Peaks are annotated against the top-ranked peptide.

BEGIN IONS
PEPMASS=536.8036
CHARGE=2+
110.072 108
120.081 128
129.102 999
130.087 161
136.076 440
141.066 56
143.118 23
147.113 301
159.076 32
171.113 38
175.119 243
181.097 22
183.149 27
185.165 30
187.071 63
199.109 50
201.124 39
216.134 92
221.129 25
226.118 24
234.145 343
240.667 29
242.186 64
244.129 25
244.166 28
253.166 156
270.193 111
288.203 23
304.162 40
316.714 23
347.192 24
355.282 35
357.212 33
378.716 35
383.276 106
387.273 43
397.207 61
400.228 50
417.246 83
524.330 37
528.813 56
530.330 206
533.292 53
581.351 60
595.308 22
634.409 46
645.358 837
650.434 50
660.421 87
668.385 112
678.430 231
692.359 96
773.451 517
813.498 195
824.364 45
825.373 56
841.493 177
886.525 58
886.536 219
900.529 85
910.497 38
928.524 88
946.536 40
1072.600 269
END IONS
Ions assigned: a2 = 159.076; y1 = 175.119; b2 = 187.071; y2 = 304.162; internal DIK = 357.212; y6-NH3++ = 378.716; y3 = 417.246; y4 = 530.330; y5 = 645.358; y6 = 773.451; y7 = 886.536; prec = 1072.600
Leading candidate: ADIKDILER
Reliability: 99%
Other candidates: n/a
PTMs: none; Chemical formula: C46H81N13O16; Precursor mass error: +0.2 ppm; Bonds covered: 7 of 8; Protein's organism: Brachypodium distachyon; Observed mass: 1071.593 Da

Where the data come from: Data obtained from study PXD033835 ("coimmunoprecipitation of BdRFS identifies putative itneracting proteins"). Taxon: Brachypodium distachyon. The peptides result from digestion with trypsin. Which instrument? Q Exactive HF. Multiply charged fragments may be listed at their singly charged m/z, since the data were charge-deconvoluted.